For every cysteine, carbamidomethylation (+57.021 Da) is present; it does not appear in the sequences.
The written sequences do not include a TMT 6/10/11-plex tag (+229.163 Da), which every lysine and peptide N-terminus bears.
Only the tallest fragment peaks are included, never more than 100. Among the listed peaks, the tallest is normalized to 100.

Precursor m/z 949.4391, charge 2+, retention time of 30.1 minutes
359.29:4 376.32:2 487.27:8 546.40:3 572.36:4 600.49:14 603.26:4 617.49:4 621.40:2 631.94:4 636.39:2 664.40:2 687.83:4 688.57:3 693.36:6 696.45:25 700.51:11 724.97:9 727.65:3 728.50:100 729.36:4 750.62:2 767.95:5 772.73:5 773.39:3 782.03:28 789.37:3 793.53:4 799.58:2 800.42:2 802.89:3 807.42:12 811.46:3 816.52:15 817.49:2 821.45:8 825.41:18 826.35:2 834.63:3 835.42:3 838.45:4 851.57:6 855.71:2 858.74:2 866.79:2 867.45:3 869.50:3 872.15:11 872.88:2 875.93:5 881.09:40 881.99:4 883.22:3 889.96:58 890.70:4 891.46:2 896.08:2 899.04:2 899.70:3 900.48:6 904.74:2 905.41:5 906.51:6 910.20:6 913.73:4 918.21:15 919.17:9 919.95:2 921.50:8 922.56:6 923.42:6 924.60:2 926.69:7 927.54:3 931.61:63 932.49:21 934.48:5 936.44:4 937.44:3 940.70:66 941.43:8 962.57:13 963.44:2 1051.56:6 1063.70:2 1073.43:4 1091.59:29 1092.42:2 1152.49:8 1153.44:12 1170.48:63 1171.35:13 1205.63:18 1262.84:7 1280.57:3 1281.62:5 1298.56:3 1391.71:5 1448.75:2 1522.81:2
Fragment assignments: 359.29 b1; 487.27 b2; 572.36 a3; 600.49 b3; 636.39 y6; 693.36 y7; 696.45 b10^2+; 700.51 a4; 724.97 b11^2+; 728.50 b4; 729.36 b4 isotope; 782.03 b12^2+; 789.37 y8-18; 807.42 y8 or b5-18; 816.52 b13-18^2+; 825.41 b5; 826.35 b5 isotope; 881.09 b14-18^2+; 889.96 b14^2+; 934.48 a6; 936.44 y9; 940.70 precursor-18^2+; 962.57 b6; 963.44 b6 isotope; 1073.43 y10; 1091.59 b7; 1092.42 b7 isotope; 1152.49 y11-18; 1153.44 y11-17; 1170.48 y11; 1171.35 y11 isotope; 1205.63 b8; 1280.57 y12-18; 1281.62 y12-17; 1298.56 y12; 1391.71 b10; 1448.75 b11
Interpretation: EQLQPHENGEGNSET (secure)
Molecular formula: C74[13C]4H121N22[15N]O32 | Monoisotopic mass: 1896.8653 Da | Precursor error: -0.8 ppm | Share of listed intensity explained: 65% | Cleavages seen: 13 of 14 | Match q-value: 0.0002 | Species: Homo sapiens | Precursor neutral mass: 1896.864 Da

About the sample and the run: Sample organism: Homo sapiens. The protease here was trypsin. Fragment spectra were generated by CID and measured on Orbitrap Fusion Lumos. Fragment masses are of low resolution, good to about 0.5 m/z.